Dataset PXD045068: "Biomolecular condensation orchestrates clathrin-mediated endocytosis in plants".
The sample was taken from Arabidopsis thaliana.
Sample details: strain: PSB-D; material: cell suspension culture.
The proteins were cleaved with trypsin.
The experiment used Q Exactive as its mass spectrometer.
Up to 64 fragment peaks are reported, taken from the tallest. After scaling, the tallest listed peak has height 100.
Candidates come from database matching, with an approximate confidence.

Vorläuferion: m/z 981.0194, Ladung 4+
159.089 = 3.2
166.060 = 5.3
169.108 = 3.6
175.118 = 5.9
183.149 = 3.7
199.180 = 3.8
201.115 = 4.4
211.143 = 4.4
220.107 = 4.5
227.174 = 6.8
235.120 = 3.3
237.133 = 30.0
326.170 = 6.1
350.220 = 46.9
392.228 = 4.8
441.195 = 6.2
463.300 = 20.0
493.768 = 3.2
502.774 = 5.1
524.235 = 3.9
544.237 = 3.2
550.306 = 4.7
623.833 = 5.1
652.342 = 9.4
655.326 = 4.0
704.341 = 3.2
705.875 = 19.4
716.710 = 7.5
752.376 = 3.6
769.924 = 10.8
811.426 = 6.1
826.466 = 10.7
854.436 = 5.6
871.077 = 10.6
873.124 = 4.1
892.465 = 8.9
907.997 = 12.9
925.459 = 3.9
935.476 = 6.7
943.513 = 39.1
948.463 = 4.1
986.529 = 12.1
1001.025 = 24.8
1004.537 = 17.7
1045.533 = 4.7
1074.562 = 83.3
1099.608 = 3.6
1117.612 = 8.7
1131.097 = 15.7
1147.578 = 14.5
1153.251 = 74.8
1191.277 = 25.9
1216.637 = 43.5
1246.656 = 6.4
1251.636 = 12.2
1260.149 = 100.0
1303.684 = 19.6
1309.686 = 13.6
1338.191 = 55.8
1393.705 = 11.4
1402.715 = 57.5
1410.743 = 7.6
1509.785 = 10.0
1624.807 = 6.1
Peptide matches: {"VHILPLDDTIEGVSGNIFDAYLKPYFLEAYRPVR": "secure, 99%"}
Mods: none
Chemical formula: C184H278N44O51
Intensity explained: 83%
Observed mass: 3920.048 Da
Order not shown by the fragments: V1-H2, P5-L6, G15-N16, P24-V33
What each peak is:
175.118	y1
1410.743	y11
705.875	y11++
769.924	y12++
826.466	y13++
907.997	y14++
943.513	y15++
1001.025	y16++
1074.562	y17++
716.710	y17+++
1131.097	y18++
1216.637	y20++
811.426	y20+++
1260.149	y21++
1309.686	y22++
1338.191	y23++
892.465	y23+++
1402.715	y24++
935.476	y24+++
1509.785	y26++
1624.807	y28++
1191.277	y31+++
237.133	b2
350.220	b3
463.300	b4
1004.537	b9
502.774	b9++
1117.612	b10
1246.656	b11
623.833	b11++
1303.684	b12
652.342	b12++
1393.705	y11-NH3
1251.636	y21-NH3++
986.529	b9-H2O
493.768	b9-H2O++
1099.608	b10-H2O
550.306	b10-H2O++
183.149	int. LP-CO
199.180	int. IL-CO
211.143	int. LP
227.174	int. IL
326.170	int. PLD
441.195	int. PLDD
655.326	int. PLDDTI